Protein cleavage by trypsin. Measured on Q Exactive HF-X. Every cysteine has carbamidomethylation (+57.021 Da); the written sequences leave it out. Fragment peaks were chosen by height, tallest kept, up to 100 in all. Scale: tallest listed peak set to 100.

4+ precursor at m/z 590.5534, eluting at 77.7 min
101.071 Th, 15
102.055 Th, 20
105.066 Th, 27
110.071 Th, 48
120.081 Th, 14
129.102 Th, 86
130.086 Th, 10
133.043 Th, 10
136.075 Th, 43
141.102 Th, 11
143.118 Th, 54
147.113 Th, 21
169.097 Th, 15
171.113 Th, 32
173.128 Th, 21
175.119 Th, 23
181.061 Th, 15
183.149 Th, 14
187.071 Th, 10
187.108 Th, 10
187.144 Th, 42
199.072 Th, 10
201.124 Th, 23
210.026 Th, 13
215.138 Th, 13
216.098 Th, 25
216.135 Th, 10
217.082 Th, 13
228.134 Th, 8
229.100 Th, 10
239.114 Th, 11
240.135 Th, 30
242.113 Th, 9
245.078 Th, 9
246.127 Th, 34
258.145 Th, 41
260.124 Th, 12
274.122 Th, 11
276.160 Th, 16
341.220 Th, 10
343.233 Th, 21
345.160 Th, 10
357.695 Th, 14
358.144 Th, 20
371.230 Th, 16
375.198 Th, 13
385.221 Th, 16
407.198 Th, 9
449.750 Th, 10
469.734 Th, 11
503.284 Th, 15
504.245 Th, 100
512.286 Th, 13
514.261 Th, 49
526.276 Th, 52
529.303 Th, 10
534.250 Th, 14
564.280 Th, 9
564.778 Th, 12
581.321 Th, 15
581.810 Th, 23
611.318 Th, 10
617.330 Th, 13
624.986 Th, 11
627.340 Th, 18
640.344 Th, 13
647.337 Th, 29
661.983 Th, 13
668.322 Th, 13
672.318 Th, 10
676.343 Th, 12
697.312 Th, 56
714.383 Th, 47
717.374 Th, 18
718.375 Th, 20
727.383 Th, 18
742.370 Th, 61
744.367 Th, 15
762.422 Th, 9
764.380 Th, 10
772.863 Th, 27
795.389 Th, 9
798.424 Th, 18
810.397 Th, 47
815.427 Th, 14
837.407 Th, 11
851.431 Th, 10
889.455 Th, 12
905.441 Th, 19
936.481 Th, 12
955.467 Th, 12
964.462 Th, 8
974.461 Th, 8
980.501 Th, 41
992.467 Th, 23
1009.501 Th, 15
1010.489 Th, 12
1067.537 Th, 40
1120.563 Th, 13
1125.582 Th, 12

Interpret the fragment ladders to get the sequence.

A neutral mass of 2358.184 Da follows from the precursor at m/z 590.5534 with charge 4+.

For the y series, read from the C-terminus and start from water plus a proton (19.018):
y1 147.113: +128.095 = K
y2 276.160: +129.047 = E
y3 407.198: +131.038 = M
y4 504.245: +97.047 = P
y5 617.330: +113.085 = L/I
y6 714.383: +97.053 = P
y7 815.427: +101.044 = T
Taking the last y ion from MH+ leaves 1543.76 = a gap that this step does not resolve

We read the b series from the N-terminus, starting from a proton (1.007):
b? 385.221: +384.214 = a gap that this step does not resolve
b? 514.261: +129.040 = E
b? 627.340: +113.079 = L/I
b? 742.370: +115.030 = D
b? 905.441: +163.071 = Y
b? 992.467: +87.026 = S
b? 1120.563: +128.096 = K

From b 1120.563, y 815.427 and the neutral mass: 424.21 = a gap that this step does not resolve

So far the sequence reads {384.214}ELDYSK{424.21}TPLPMEK, with masses in place of the unread parts. Mass does not tell L from I, so L stands for either.

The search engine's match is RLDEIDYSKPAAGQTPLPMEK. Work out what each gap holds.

- RLD: calculated 384.212, observed 384.214
- PAAGQ: calculated 424.207, observed 424.21
The whole peptide comes to 2358.189 Da, against 2358.184 measured.

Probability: 99%
Assignments: y4+ at 504.245; y1-H2O+ at 129.102; b6+ at 742.370; b4+ at 514.261; y6+ at 714.383; immonium Y at 136.075; y2-H2O+ at 258.145; internal PAA at 240.135; b8+ at 992.467; y1+ at 147.113; immonium E at 102.055; internal PME at 358.144; b7+ at 905.441; b5+ at 627.340; y2+ at 276.160; b3+ at 385.221; immonium Q at 101.071; y6++ at 357.695; y7+ at 815.427; b9+ at 1120.563; y5+ at 617.330; b14-NH3++ at 764.380; y1-NH3+ at 130.086; y12-H2O++ at 611.318; y3+ at 407.198; b8-H2O+ at 974.461
Likely also present: ISGLIYEETR (2+), giving y1+ at 175.119; b2+ at 201.124; b4+ at 371.230; y4+ at 534.250; y5+ at 697.312; y6+ at 810.397; y8+ at 980.501; y9+ at 1067.537